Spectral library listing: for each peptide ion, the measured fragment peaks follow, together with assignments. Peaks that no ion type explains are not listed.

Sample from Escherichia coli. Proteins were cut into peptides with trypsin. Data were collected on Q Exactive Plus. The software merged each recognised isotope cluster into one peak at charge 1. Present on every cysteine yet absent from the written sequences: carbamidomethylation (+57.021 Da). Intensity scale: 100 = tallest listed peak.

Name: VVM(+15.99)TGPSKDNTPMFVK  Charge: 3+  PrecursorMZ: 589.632
<peaks>
120.081(4) <immonium F>
129.102(11) <y1-H2O>
130.087(3) <y1-NH3>
147.113(9) <y1>
171.149(38) <a2>
199.144(26) <b2>
246.181(4) <y2>
249.089(3) <internal-M(+15.99)T>
346.180(3) <b3>
632.323(8) <y11^2+>
933.452(2) <y8-H2O>
1320.654(29) <y12>
1421.709(40) <y13>
1504.738(25) <y14-CH4SO>
1568.743(100) <y14>
1667.804(11) <y15>
</peaks>
Estimated probability: 99%